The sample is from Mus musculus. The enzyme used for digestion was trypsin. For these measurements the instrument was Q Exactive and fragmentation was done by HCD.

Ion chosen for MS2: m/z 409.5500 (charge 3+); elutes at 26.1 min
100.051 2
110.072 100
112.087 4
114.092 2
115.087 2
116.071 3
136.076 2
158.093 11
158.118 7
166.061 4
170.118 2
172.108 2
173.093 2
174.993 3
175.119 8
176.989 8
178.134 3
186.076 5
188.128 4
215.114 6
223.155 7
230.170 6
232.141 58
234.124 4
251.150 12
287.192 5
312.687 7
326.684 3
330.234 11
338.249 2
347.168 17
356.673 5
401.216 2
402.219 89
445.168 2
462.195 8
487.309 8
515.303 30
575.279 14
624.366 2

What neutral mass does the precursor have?
A neutral mass of 1225.628 Da follows from (m/z − 1.00728) × 3.

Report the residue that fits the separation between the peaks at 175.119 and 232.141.
Taking the difference yields 57.022, in agreement with glycine (G), residue mass 57.021.

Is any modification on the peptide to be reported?
Yep: a TMT 6/10/11-plex tag on the N-terminus.

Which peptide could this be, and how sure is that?
(+229.16)-GDLHLDDGR, 99%

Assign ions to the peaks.
- immonium H, 110.072
- immonium R-NH3, 112.087
- y1-NH3+, 158.093
- y1+, 175.119
- y2-NH3+, 215.114
- internal LH-CO, 223.155
- whole tag, 230.170
- y2+, 232.141
- internal LH, 251.150
- b1+, 287.192
- b4++, 326.684
- y3+, 347.168
- y6++, 356.673
- b2+, 402.219
- y4-NH3+, 445.168
- y4+, 462.195
- a3+, 487.309
- b3+, 515.303
- y5+, 575.279

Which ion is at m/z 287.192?
Identity of m/z 287.192: b1+ - the first residue (G), charge 1+.

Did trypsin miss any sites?
None present.